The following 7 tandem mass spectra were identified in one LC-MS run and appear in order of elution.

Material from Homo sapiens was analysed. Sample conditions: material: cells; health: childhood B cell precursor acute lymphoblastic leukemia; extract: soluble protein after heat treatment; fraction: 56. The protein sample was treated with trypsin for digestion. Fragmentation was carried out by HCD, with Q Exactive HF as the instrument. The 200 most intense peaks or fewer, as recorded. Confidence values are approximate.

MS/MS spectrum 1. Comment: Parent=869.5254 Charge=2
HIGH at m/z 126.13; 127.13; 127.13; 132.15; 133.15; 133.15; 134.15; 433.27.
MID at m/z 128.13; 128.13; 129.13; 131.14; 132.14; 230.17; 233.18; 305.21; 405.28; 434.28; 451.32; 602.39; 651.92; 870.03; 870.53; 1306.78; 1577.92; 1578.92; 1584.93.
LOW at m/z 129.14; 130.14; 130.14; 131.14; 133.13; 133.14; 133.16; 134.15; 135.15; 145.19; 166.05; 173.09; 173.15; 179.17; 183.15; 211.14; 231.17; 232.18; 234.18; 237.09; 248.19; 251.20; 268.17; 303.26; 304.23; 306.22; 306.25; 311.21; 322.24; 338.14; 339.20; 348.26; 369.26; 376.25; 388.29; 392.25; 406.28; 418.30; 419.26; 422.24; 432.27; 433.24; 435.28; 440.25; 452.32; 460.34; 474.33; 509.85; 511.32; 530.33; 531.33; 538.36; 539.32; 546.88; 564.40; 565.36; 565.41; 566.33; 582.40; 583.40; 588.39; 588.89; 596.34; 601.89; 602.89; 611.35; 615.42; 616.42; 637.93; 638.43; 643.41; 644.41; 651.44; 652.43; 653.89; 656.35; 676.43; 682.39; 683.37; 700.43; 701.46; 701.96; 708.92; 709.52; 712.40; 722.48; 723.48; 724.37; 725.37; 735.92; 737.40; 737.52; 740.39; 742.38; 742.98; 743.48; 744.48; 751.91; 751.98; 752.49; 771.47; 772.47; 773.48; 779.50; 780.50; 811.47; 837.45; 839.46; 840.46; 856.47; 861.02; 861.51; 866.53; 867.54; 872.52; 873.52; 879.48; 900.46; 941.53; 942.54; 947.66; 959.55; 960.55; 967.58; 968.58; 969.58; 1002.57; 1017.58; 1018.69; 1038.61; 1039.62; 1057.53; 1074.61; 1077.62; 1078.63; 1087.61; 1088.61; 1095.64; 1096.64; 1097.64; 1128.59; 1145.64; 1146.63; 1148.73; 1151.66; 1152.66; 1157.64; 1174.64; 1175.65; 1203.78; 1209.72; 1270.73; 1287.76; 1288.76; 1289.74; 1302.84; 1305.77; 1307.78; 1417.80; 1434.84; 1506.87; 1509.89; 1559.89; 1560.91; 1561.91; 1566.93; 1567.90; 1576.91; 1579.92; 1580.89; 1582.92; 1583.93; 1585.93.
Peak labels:
451.32  y1
564.40  y2
651.44  y3
722.48  y4
779.50  y5
866.53  y6
967.58  y7
1038.61  y8
1095.64  y9
1305.77  y11
433.27  b1
530.33  b2
643.41  b3
700.43  b4
771.47  b5
872.52  b6
959.55  b7
1087.61  b9
1174.64  b10
1077.62  y9-H2O
539.32  y9-H2O++
1287.76  y11-H2O
1288.76  y11-NH3
405.28  a1
615.42  a3
743.48  a5
268.17  int(PLG)
339.20  int(PLGA)
440.25  int(PLGAT)
305.21  cleaved tag
126.13  tag reporter
127.13  tag reporter
127.13  tag reporter
128.13  tag reporter
128.13  tag reporter
129.13  tag reporter
129.14  tag reporter
130.14  tag reporter
130.14  tag reporter
131.14  tag reporter
131.14  tag reporter
132.14  tag reporter
132.15  tag reporter
133.14  tag reporter
133.15  tag reporter
133.15  tag reporter
134.15  tag reporter
134.15  tag reporter
135.15  tag reporter
306.22  cleaved tag isotope
406.28  a1 isotope
434.28  b1 isotope
435.28  b1 2nd isotope
452.32  y1 isotope
531.33  b2 isotope
565.41  y2 isotope
616.42  a3 isotope
644.41  b3 isotope
723.48  y4 isotope
744.48  a5 isotope
772.47  b5 isotope
773.48  b5 2nd isotope
780.50  y5 isotope
867.54  y6 isotope
873.52  b6 isotope
1078.63  y9-H2O isotope
Matches: {"(+304.21)-QPLGATSGASLK(+304.21)": "99%"}
Order not fixed by the main ion series: none

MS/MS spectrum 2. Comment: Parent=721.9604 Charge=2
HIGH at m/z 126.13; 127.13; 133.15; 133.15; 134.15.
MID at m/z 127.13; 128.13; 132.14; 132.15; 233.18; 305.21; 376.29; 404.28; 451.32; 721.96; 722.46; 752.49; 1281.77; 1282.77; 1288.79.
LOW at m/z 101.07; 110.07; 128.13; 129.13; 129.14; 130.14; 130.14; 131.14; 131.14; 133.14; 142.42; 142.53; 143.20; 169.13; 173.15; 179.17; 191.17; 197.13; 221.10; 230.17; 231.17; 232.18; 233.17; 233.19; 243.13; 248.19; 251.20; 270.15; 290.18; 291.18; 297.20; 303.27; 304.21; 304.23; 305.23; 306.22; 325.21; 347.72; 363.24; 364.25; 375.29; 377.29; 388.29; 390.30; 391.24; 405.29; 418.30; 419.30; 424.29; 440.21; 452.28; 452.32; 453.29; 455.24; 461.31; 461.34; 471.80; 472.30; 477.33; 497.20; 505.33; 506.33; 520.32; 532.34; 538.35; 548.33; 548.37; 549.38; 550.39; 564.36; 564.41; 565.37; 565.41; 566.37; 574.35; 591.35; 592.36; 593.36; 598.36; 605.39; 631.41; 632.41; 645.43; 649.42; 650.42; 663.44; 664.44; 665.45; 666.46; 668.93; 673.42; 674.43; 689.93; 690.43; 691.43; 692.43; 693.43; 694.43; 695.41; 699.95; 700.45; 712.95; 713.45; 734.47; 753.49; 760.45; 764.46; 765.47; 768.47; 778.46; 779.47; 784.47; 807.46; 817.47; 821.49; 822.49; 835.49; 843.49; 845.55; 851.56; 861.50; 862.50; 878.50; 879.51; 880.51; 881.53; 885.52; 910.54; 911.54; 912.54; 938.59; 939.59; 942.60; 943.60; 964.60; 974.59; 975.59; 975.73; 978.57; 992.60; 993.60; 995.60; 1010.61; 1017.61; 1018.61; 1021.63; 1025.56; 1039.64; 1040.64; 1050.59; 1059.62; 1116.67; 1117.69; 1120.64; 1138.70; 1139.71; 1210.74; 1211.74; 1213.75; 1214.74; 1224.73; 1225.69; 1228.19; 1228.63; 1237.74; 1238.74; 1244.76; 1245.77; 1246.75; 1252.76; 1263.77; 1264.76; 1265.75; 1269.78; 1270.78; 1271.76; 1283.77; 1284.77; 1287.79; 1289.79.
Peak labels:
451.32  y1
564.41  y2
665.45  y3
752.49  y4
851.56  y5
938.59  y6
1039.64  y7
520.32  y7++
404.28  b1
505.33  b2
592.36  b3
691.43  b4
778.46  b5
879.51  b6
992.60  b7
734.47  y4-H2O
1021.63  y7-H2O
574.35  b3-H2O
673.42  b4-H2O
760.45  b5-H2O
861.50  b6-H2O
974.59  b7-H2O
376.29  a1
477.33  a2
564.36  a3
663.44  a4
964.60  a7
712.95  parent-H2O++
721.96  parent++
305.21  cleaved tag
126.13  tag reporter
127.13  tag reporter
127.13  tag reporter
128.13  tag reporter
128.13  tag reporter
129.13  tag reporter
129.14  tag reporter
130.14  tag reporter
130.14  tag reporter
131.14  tag reporter
131.14  tag reporter
132.14  tag reporter
132.15  tag reporter
133.14  tag reporter
133.15  tag reporter
133.15  tag reporter
134.15  tag reporter
306.22  cleaved tag isotope
377.29  a1 isotope
405.29  b1 isotope
452.32  y1 isotope
506.33  b2 isotope
565.41  y2 isotope
593.36  b3 isotope
664.44  a4 isotope
666.46  y3 isotope
674.43  b4-H2O isotope
692.43  b4 isotope
713.45  parent-H2O++ isotope
722.46  parent++ isotope
753.49  y4 isotope
779.47  b5 isotope
862.50  b6-H2O isotope
880.51  b6 isotope
939.59  y6 isotope
975.59  b7-H2O isotope
993.60  b7 isotope
1040.64  y7 isotope
Matches: {"(+304.21)-VTSVSTLK(+304.21)": "99%"}
Order not fixed by the main ion series: none

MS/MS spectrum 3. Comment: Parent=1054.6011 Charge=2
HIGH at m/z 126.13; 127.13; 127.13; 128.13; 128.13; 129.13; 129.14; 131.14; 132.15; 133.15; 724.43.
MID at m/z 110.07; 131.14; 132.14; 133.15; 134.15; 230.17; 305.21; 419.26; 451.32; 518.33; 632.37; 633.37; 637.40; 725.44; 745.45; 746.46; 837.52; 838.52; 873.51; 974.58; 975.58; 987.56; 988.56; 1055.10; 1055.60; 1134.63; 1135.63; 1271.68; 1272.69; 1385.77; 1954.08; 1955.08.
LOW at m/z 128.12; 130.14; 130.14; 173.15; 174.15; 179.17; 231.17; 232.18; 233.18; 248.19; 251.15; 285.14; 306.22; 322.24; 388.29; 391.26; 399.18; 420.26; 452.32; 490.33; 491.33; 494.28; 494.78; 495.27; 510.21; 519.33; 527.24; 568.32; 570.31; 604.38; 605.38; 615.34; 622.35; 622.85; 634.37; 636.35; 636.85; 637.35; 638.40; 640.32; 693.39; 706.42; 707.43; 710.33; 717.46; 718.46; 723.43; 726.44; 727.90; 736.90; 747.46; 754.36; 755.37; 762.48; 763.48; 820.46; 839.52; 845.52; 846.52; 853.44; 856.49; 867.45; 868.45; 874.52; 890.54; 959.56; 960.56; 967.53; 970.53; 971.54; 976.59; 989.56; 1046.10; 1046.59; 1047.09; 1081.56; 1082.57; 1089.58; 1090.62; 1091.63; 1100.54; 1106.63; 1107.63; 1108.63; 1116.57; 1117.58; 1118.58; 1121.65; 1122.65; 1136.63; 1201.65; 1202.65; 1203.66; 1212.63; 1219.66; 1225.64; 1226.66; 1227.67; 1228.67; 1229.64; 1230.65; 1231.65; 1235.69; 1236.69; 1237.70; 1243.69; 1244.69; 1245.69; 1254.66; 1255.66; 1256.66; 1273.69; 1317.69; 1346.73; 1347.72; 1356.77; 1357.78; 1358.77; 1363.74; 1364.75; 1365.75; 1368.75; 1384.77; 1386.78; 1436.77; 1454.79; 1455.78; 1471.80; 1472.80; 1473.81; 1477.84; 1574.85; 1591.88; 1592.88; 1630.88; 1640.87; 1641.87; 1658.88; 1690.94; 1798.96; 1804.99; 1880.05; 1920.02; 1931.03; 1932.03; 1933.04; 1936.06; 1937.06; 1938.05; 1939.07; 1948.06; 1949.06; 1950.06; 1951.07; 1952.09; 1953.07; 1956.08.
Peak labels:
451.32  y1
637.40  y2
724.43  y3
837.52  y4
974.58  y5
1121.65  y6
1235.69  y7
1363.74  y8
419.26  b1
518.33  b2
632.37  b3
745.45  b4
873.51  b5
987.56  b6
1134.63  b7
1271.68  b8
636.35  b8++
1384.77  b9
1471.80  b10
706.42  y3-H2O
1346.73  y8-NH3
615.34  b3-NH3
856.49  b5-NH3
970.53  b6-NH3
1254.66  b8-NH3
391.26  a1
490.33  a2
604.38  a3
717.46  a4
845.52  a5
959.56  a6
1106.63  a7
1243.69  a8
1356.77  a9
1046.10  parent-NH3++
251.15  int(HI)
285.14  int(FH)
399.18  int(NFH)
527.24  int(QNFH)
110.07  imm(H)
305.21  cleaved tag
126.13  tag reporter
127.13  tag reporter
127.13  tag reporter
128.12  tag reporter
128.13  tag reporter
128.13  tag reporter
129.13  tag reporter
129.14  tag reporter
130.14  tag reporter
130.14  tag reporter
131.14  tag reporter
131.14  tag reporter
132.14  tag reporter
132.15  tag reporter
133.15  tag reporter
133.15  tag reporter
134.15  tag reporter
306.22  cleaved tag isotope
420.26  b1 isotope
452.32  y1 isotope
491.33  a2 isotope
519.33  b2 isotope
605.38  a3 isotope
633.37  b3 isotope
634.37  b3 2nd isotope
636.85  b8++ isotope
637.35  b8++ 2nd isotope
638.40  y2 isotope
707.43  y3-H2O isotope
718.46  a4 isotope
725.44  y3 isotope
726.44  y3 2nd isotope
746.46  b4 isotope
747.46  b4 2nd isotope
838.52  y4 isotope
839.52  y4 2nd isotope
846.52  a5 isotope
874.52  b5 isotope
960.56  a6 isotope
971.54  b6-NH3 isotope
975.58  y5 isotope
976.59  y5 2nd isotope
988.56  b6 isotope
989.56  b6 2nd isotope
1107.63  a7 isotope
1108.63  a7 2nd isotope
1135.63  b7 isotope
1136.63  b7 2nd isotope
1255.66  b8-NH3 isotope
1256.66  b8-NH3 2nd isotope
Matches: {"(+304.21)-NVNIQNFHISWK(+304.21)": "99%"}
Order not fixed by the main ion series: none

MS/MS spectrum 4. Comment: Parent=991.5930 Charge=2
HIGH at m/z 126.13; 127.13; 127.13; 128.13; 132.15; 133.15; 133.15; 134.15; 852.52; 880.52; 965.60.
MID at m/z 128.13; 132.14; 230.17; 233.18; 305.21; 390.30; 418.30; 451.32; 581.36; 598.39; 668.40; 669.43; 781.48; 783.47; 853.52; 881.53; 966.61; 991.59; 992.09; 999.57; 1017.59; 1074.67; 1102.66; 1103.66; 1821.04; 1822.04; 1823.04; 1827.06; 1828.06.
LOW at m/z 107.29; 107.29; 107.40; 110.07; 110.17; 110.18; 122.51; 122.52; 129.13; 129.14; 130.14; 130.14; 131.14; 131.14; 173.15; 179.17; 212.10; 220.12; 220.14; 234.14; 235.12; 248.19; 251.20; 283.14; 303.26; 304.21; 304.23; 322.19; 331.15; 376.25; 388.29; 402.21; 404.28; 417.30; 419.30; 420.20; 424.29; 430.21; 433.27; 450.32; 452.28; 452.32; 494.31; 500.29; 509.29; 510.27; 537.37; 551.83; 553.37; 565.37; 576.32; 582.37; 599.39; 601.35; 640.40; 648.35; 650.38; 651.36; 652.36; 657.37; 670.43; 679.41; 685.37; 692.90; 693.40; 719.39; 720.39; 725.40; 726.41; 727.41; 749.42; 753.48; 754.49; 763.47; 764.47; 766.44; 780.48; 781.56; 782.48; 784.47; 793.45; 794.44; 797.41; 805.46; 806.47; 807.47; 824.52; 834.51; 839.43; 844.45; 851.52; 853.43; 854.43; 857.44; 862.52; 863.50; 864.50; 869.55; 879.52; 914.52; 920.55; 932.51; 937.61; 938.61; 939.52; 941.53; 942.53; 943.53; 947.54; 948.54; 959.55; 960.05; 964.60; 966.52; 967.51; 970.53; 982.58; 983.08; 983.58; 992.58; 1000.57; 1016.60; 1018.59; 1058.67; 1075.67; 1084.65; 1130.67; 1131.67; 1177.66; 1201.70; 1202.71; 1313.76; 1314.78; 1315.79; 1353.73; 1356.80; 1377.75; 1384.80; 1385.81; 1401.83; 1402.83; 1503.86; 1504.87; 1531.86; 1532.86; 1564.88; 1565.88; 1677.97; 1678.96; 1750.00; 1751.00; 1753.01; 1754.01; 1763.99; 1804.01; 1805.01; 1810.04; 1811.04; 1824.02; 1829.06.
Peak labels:
451.32  y1
598.39  y2
669.43  y3
783.47  y4
880.52  y5
1017.59  y6
509.29  y6++
1130.67  y7
1201.70  y8
601.35  y8++
1314.78  y9
1401.83  y10
1564.88  y11
418.30  b1
581.36  b2
668.40  b3
781.48  b4
852.52  b5
965.60  b6
1102.66  b7
551.83  b7++
1313.76  b9
1384.80  b10
692.90  b10++
1531.86  b11
863.50  y5-NH3
650.38  b3-H2O
763.47  b4-H2O
834.51  b5-H2O
1084.65  b7-H2O
390.30  a1
553.37  a2
640.40  a3
753.48  a4
824.52  a5
937.61  a6
1074.67  a7
1356.80  a10
1503.86  a11
983.08  parent-NH3++
991.59  parent++
212.10  int(PN)
235.12  int(HP)
283.14  int(PNA)
322.19  int(ALH)
420.20  int(HPNA)
430.21  int(PNAF)
110.07  imm(H)
305.21  cleaved tag
126.13  tag reporter
127.13  tag reporter
127.13  tag reporter
128.13  tag reporter
128.13  tag reporter
129.13  tag reporter
129.14  tag reporter
130.14  tag reporter
130.14  tag reporter
131.14  tag reporter
131.14  tag reporter
132.14  tag reporter
132.15  tag reporter
133.15  tag reporter
133.15  tag reporter
134.15  tag reporter
419.30  b1 isotope
452.32  y1 isotope
582.37  b2 isotope
599.39  y2 isotope
670.43  y3 isotope
693.40  b10++ isotope
754.49  a4 isotope
764.47  b4-H2O isotope
782.48  b4 isotope
784.47  y4 isotope
853.52  b5 isotope
864.50  y5-NH3 isotope
881.53  y5 isotope
938.61  a6 isotope
966.61  b6 isotope
983.58  parent-NH3++ isotope
992.09  parent++ isotope
1018.59  y6 isotope
1075.67  a7 isotope
1103.66  b7 isotope
1131.67  y7 isotope
1202.71  y8 isotope
1315.79  y9 isotope
1385.81  b10 isotope
1402.83  y10 isotope
1504.87  a11 isotope
1532.86  b11 isotope
1565.88  y11 isotope
Matches: {"(+304.21)-LYSLALHPNAFK(+304.21)": "99%"}
Order not fixed by the main ion series: none

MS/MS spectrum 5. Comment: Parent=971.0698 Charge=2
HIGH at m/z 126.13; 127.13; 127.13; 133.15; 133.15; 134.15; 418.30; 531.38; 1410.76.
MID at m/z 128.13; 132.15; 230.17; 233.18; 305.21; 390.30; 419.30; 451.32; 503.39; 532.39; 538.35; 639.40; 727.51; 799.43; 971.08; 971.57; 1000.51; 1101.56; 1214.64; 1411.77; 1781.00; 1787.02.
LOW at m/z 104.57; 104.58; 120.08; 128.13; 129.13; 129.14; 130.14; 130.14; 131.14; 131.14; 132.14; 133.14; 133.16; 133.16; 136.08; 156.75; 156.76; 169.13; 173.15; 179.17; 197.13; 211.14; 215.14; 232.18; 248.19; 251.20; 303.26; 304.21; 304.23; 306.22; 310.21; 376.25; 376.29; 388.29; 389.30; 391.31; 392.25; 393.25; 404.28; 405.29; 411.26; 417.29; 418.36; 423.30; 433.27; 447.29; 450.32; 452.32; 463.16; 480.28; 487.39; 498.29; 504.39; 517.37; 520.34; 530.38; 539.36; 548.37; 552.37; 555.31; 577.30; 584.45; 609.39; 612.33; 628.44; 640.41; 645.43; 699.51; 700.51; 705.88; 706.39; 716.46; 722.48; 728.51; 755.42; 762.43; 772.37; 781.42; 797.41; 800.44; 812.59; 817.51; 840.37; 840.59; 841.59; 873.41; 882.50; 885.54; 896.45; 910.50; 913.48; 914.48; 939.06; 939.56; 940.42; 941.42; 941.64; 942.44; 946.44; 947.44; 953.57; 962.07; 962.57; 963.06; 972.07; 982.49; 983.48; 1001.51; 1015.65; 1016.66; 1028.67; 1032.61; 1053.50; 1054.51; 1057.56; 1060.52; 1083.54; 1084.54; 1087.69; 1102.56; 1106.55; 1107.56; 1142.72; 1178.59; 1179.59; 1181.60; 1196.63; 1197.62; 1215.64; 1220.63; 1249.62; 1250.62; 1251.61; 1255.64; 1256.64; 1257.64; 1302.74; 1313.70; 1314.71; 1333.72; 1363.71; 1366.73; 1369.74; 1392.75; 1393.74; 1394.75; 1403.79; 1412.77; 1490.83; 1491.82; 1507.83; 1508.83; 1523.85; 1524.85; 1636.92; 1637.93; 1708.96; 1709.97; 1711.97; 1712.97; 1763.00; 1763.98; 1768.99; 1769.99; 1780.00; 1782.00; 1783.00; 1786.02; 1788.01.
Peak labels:
451.32  y1
538.35  y2
639.40  y3
799.43  y4
913.48  y5
1000.51  y6
1101.56  y7
1214.64  y8
1313.70  y9
1410.76  y10
705.88  y10++
1523.85  y11
762.43  y11++
418.30  b1
531.38  b2
628.44  b3
727.51  b4
840.59  b5
941.64  b6
1028.67  b7
1142.72  b8
1302.74  b9
1403.79  b10
1490.83  b11
520.34  y2-H2O
781.42  y4-H2O
896.45  y5-NH3
982.49  y6-H2O
983.48  y6-NH3
1083.54  y7-H2O
1196.63  y8-H2O
1392.75  y10-H2O
1393.74  y10-NH3
390.30  a1
503.39  a2
699.51  a4
812.59  a5
962.07  parent-H2O++
971.08  parent++
169.13  int(PV-CO)
197.13  int(PV)
211.14  int(IP)
215.14  int(IT)
310.21  int(IPV)
411.26  int(PVIT)
423.30  int(IPVI)
463.16  int(TSNC(+57.02))
498.29  int(PVITS)
612.33  int(PVITSN)
305.21  cleaved tag
126.13  tag reporter
127.13  tag reporter
127.13  tag reporter
128.13  tag reporter
128.13  tag reporter
129.13  tag reporter
129.14  tag reporter
130.14  tag reporter
130.14  tag reporter
131.14  tag reporter
131.14  tag reporter
132.14  tag reporter
132.15  tag reporter
133.14  tag reporter
133.15  tag reporter
133.15  tag reporter
133.16  tag reporter
134.15  tag reporter
306.22  cleaved tag isotope
391.31  a1 isotope
419.30  b1 isotope
452.32  y1 isotope
504.39  a2 isotope
532.39  b2 isotope
539.36  y2 isotope
640.41  y3 isotope
700.51  a4 isotope
706.39  y10++ isotope
728.51  b4 isotope
800.44  y4 isotope
841.59  b5 isotope
914.48  y5 isotope
962.57  parent-H2O++ isotope
971.57  parent++ isotope
972.07  parent++ 2nd isotope
1001.51  y6 isotope
1102.56  y7 isotope
1215.64  y8 isotope
1314.71  y9 isotope
1394.75  y10-NH3 isotope
1411.77  y10 isotope
1412.77  y10 2nd isotope
1491.82  b11 isotope
1524.85  y11 isotope
Matches: {"(+304.21)-LIPVITSNC(+57.02)TSK(+304.21)": "99%"}
Order not fixed by the main ion series: none

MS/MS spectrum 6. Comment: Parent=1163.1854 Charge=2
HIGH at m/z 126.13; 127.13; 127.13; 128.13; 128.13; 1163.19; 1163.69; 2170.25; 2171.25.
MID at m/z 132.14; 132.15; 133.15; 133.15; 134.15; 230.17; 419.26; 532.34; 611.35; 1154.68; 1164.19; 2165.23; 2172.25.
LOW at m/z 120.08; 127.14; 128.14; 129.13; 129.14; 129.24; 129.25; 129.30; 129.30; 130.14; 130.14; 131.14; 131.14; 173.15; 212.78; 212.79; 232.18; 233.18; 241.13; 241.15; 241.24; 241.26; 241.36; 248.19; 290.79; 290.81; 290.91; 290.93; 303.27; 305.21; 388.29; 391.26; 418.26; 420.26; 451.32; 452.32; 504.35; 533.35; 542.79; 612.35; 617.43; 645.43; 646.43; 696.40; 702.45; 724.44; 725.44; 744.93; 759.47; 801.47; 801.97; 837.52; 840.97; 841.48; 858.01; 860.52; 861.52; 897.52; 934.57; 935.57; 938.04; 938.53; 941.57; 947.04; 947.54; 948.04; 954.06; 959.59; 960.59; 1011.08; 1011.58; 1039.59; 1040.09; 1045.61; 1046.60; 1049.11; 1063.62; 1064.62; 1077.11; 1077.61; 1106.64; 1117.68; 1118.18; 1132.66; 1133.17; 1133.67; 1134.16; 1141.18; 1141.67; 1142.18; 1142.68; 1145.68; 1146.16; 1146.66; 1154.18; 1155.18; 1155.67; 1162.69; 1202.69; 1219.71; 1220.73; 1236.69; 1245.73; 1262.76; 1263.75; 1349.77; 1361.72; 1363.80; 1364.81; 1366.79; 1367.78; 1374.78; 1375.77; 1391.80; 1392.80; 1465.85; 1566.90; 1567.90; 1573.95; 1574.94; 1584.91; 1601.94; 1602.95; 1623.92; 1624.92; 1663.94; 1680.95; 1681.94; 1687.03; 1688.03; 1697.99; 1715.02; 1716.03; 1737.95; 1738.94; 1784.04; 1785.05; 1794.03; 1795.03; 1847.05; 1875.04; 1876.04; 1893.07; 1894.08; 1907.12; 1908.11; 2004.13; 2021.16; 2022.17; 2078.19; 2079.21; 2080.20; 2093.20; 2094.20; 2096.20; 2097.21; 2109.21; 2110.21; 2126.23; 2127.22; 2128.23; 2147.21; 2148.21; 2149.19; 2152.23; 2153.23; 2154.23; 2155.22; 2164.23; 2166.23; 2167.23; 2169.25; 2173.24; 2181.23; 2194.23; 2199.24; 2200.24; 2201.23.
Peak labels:
451.32  y1
611.35  y2
724.44  y3
837.52  y4
934.57  y5
1063.62  y6
1219.71  y7
1366.79  y8
1465.85  y9
1566.90  y10
1623.92  y11
1680.95  y12
840.97  y12++
1794.03  y13
897.52  y13++
1907.12  y14
954.06  y14++
419.26  b1
532.34  b2
645.43  b3
702.45  b4
759.47  b5
860.52  b6
959.59  b7
1106.64  b8
1262.76  b9
1391.80  b10
696.40  b10++
744.93  b11++
1601.94  b12
801.47  b12++
1715.02  b13
858.01  b13++
1875.04  b14
938.04  b14++
1045.61  y6-H2O
1202.69  y7-NH3
1349.77  y8-NH3
941.57  b7-H2O
1245.73  b9-NH3
1374.78  b10-NH3
1584.91  b12-NH3
1697.99  b13-NH3
391.26  a1
504.35  a2
617.43  a3
1363.80  a10
1573.95  a12
1687.03  a13
1847.05  a14
1154.18  parent-H2O++
1154.68  parent-NH3++
1163.19  parent++
120.08  imm(F)
305.21  cleaved tag
126.13  tag reporter
127.13  tag reporter
127.13  tag reporter
127.14  tag reporter
128.13  tag reporter
128.13  tag reporter
128.14  tag reporter
129.13  tag reporter
129.14  tag reporter
130.14  tag reporter
130.14  tag reporter
131.14  tag reporter
131.14  tag reporter
132.14  tag reporter
132.15  tag reporter
133.15  tag reporter
133.15  tag reporter
134.15  tag reporter
420.26  b1 isotope
452.32  y1 isotope
533.35  b2 isotope
612.35  y2 isotope
646.43  b3 isotope
725.44  y3 isotope
801.97  b12++ isotope
841.48  y12++ isotope
861.52  b6 isotope
935.57  y5 isotope
960.59  b7 isotope
1046.60  y6-H2O isotope
1064.62  y6 isotope
1155.18  parent-NH3++ isotope
1155.67  parent-NH3++ 2nd isotope
1163.69  parent++ isotope
1164.19  parent++ 2nd isotope
1263.75  b9 isotope
1364.81  a10 isotope
1367.78  y8 isotope
1375.77  b10-NH3 isotope
1392.80  b10 isotope
1567.90  y10 isotope
1574.94  a12 isotope
1602.95  b12 isotope
1624.92  y11 isotope
1681.94  y12 isotope
1688.03  a13 isotope
1716.03  b13 isotope
1795.03  y13 isotope
1876.04  b14 isotope
1908.11  y14 isotope
Matches: {"(+304.21)-NILGGTVFREPIIC(+57.02)K(+304.21)": "99%"}
Order not fixed by the main ion series: none

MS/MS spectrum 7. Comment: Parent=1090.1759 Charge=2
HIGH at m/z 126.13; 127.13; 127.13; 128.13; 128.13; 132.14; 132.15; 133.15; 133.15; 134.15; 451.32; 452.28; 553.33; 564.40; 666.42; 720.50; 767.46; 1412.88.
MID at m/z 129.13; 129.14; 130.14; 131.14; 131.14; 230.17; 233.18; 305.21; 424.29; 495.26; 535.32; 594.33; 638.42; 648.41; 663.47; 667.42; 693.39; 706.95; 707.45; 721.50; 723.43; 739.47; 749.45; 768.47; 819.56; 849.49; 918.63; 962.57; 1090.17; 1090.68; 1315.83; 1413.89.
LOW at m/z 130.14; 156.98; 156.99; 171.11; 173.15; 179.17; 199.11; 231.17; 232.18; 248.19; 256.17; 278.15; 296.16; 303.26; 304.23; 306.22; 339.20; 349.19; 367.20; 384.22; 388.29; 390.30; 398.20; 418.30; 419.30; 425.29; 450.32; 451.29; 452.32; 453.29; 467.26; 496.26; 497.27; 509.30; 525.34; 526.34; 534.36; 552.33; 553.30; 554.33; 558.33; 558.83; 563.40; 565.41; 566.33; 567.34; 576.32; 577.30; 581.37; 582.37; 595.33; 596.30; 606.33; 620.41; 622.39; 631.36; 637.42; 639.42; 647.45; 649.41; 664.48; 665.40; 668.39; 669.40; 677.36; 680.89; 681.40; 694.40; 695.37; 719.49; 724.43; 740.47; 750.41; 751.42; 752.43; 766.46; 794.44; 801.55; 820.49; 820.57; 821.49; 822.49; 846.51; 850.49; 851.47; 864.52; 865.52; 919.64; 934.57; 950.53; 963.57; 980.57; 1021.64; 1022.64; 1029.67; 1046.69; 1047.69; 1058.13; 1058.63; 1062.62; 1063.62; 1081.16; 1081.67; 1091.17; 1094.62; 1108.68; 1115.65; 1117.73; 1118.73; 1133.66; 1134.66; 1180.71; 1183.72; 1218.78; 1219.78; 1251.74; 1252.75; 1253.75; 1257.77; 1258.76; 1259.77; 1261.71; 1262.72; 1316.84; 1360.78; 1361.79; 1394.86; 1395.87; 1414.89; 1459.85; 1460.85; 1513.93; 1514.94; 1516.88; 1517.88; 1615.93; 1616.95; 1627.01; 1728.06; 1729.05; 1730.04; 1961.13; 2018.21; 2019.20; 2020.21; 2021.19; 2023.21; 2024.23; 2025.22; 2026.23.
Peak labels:
451.32  y1
564.40  y2
663.47  y3
720.50  y4
819.56  y5
918.63  y6
1046.69  y7
1117.73  y8
1218.78  y9
1315.83  y10
1412.88  y11
706.95  y11++
1513.93  y12
1627.01  y13
1728.06  y14
452.28  b1
553.33  b2
666.42  b3
767.46  b4
864.52  b5
1062.62  b7
1133.66  b8
1261.71  b9
1360.78  b10
1459.85  b11
1516.88  b12
1615.93  b13
1029.67  y7-NH3
1394.86  y11-H2O
1395.87  y11-NH3
535.32  b2-H2O
648.41  b3-H2O
749.45  b4-H2O
846.51  b5-H2O
1115.65  b8-H2O
424.29  a1
525.34  a2
638.42  a3
739.47  a4
1081.16  parent-H2O++
1090.17  parent++
171.11  int(TP-CO)
199.11  int(TP)
256.17  int(VVG)
278.15  int(TPP-H2O)
296.16  int(TPP)
367.20  int(PPTA)
384.22  int(QVVG)
398.20  int(PTAQ)
495.26  int(PPTAQ)
497.27  int(PTAQV)
594.33  int(PPTAQV)
305.21  cleaved tag
126.13  tag reporter
127.13  tag reporter
127.13  tag reporter
128.13  tag reporter
128.13  tag reporter
129.13  tag reporter
129.14  tag reporter
130.14  tag reporter
130.14  tag reporter
131.14  tag reporter
131.14  tag reporter
132.14  tag reporter
132.15  tag reporter
133.15  tag reporter
133.15  tag reporter
134.15  tag reporter
306.22  cleaved tag isotope
425.29  a1 isotope
452.32  y1 isotope
453.29  b1 isotope
496.26  int(PPTAQ) isotope
526.34  a2 isotope
554.33  b2 isotope
565.41  y2 isotope
595.33  int(PPTAQV) isotope
639.42  a3 isotope
649.41  b3-H2O isotope
664.48  y3 isotope
667.42  b3 isotope
707.45  y11++ isotope
721.50  y4 isotope
740.47  a4 isotope
768.47  b4 isotope
820.57  y5 isotope
865.52  b5 isotope
919.64  y6 isotope
1047.69  y7 isotope
1063.62  b7 isotope
1081.67  parent-H2O++ isotope
1090.68  parent++ isotope
1091.17  parent++ 2nd isotope
1118.73  y8 isotope
1134.66  b8 isotope
1219.78  y9 isotope
1262.72  b9 isotope
1316.84  y10 isotope
1361.79  b10 isotope
1413.89  y11 isotope
1414.89  y11 2nd isotope
1460.85  b11 isotope
1514.94  y12 isotope
1517.88  b12 isotope
1616.95  b13 isotope
Matches: {"(+304.21)-FTITPPTAQVVGVLK(+304.21)": "99%"}
Order not fixed by the main ion series: none